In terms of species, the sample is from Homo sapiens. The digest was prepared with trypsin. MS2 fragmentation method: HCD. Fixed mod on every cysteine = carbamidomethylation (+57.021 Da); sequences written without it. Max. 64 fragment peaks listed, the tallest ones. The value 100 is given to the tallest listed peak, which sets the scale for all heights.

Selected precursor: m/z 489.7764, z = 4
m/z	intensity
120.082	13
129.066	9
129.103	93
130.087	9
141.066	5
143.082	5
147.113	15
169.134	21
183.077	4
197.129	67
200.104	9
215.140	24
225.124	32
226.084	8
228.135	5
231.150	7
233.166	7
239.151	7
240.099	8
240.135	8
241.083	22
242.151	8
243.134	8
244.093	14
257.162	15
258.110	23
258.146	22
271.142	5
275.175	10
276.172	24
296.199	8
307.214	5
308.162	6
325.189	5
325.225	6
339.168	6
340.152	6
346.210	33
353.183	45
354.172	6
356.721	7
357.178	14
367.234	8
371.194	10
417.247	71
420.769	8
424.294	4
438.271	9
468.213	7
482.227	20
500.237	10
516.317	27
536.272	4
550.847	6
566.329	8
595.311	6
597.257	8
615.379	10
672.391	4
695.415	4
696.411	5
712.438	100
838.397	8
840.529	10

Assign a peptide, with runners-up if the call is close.
ELQELNELFKPVVAAQK (99%)

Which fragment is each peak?
imm. F 120.082 | y1-H2O 129.103 | y1-NH3 130.087 | int AA 143.082 | y1 147.113 | int PV-CO 169.134 | int PV 197.129 | int AQ 200.104 | a2 215.140 | b2-H2O 225.124 | int NE-H2O 226.084 | int LN 228.135 | int QE-H2O 240.099 | int LQ 242.151 | b2 243.134 | int NE 244.093 | y2-H2O 257.162 | int QE 258.110 | y2-NH3 258.146 | int AAQ 271.142 | y2 275.175 | int FK 276.172 | int PVV 296.199 | int KPV 325.225 | int ELN-H2O 339.168 | y3 346.210 | b3-H2O 353.183 | y7 2+ 356.721 | int ELN 357.178 | int PVVA 367.234 | b3 371.194 | y4 417.247 | y8 2+ 420.769 | int KPVV 424.294 | int PVVAA 438.271 | b4-H2O 482.227 | b4 500.237 | y5 516.317 | y10 2+ 550.847 | int PVVAAQ 566.329 | b5-H2O 595.311 | y6 615.379 | y12 2+ 672.391 | y7-NH3 695.415 | y7 712.438 | b7-H2O 838.397 | y8 840.529

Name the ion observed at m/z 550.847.
m/z: 550.847 | Ion: y10 2+ | Description: the last 10 residues (LFKPVVAAQK), charge 2+

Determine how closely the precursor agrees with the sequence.
We calculate m/z 489.7755, so the error is +1.9 ppm.

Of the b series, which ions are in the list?
b2, b3 and b4.

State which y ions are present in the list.
y1, y2, y3, y4, y5, y6, y7, y8, y10 and y12.